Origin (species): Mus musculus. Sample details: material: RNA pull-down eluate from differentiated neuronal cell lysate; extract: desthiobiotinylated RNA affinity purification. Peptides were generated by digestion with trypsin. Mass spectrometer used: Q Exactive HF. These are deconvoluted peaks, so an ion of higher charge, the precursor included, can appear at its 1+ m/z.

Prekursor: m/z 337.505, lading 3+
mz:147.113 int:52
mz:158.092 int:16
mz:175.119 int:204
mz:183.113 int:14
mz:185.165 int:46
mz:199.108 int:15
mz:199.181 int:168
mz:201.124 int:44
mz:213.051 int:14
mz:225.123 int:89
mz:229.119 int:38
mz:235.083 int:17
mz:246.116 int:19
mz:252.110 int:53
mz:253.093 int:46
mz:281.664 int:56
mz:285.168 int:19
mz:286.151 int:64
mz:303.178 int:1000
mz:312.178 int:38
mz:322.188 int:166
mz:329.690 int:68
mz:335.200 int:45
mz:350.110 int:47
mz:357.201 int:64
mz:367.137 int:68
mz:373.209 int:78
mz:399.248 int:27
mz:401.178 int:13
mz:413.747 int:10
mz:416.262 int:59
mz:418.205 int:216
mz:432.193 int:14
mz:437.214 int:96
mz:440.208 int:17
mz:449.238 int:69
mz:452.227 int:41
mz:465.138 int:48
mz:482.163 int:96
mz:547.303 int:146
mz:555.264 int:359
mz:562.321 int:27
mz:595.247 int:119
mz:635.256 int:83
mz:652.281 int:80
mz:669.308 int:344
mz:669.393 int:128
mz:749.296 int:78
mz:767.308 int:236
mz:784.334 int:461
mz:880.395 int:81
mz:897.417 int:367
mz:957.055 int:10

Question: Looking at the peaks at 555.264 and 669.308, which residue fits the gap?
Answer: The observed gap, 114.044, agrees with the residue mass of asparagine (N), 114.043.

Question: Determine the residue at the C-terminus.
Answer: It is arginine (R).

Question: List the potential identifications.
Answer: LLDNHDQR (0.99)

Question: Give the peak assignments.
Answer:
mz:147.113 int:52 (n/a)
mz:158.092 int:16 (y1-NH3)
mz:175.119 int:204 (y1)
mz:183.113 int:14 (n/a)
mz:185.165 int:46 (n/a)
mz:199.108 int:15 (n/a)
mz:199.181 int:168 (a2)
mz:201.124 int:44 (internal-LD-CO)
mz:213.051 int:14 (n/a)
mz:225.123 int:89 (n/a)
mz:229.119 int:38 (internal-LD)
mz:235.083 int:17 (n/a)
mz:246.116 int:19 (n/a)
mz:252.110 int:53 (internal-NH)
mz:253.093 int:46 (internal-HD)
mz:281.664 int:56 (n/a)
mz:285.168 int:19 (y2-H2O)
mz:286.151 int:64 (y2-NH3)
mz:303.178 int:1000 (y2)
mz:312.178 int:38 (n/a)
mz:322.188 int:166 (n/a)
mz:329.690 int:68 (n/a)
mz:335.200 int:45 (n/a)
mz:350.110 int:47 (n/a)
mz:357.201 int:64 (n/a)
mz:367.137 int:68 (internal-DNH)
mz:373.209 int:78 (n/a)
mz:399.248 int:27 (n/a)
mz:401.178 int:13 (y3-NH3)
mz:413.747 int:10 (n/a)
mz:416.262 int:59 (n/a)
mz:418.205 int:216 (y3)
mz:432.193 int:14 (n/a)
mz:437.214 int:96 (n/a)
mz:440.208 int:17 (y7-H2O 2+)
mz:449.238 int:69 (n/a)
mz:452.227 int:41 (n/a)
mz:465.138 int:48 (n/a)
mz:482.163 int:96 (internal-DNHD)
mz:547.303 int:146 (n/a)
mz:555.264 int:359 (y4)
mz:562.321 int:27 (n/a)
mz:595.247 int:119 (n/a)
mz:635.256 int:83 (n/a)
mz:652.281 int:80 (y5-NH3)
mz:669.308 int:344 (y5)
mz:669.393 int:128 (n/a)
mz:749.296 int:78 (n/a)
mz:767.308 int:236 (y6-NH3)
mz:784.334 int:461 (y6)
mz:880.395 int:81 (y7-NH3)
mz:897.417 int:367 (y7)
mz:957.055 int:10 (n/a)

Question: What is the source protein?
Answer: General transcription factor IIE subunit 2 (Gtf2e2, Q9D902), residues 155 to 162.

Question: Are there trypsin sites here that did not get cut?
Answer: None.

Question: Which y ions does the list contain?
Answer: y1, y2, y3, y4, y5, y6 and y7.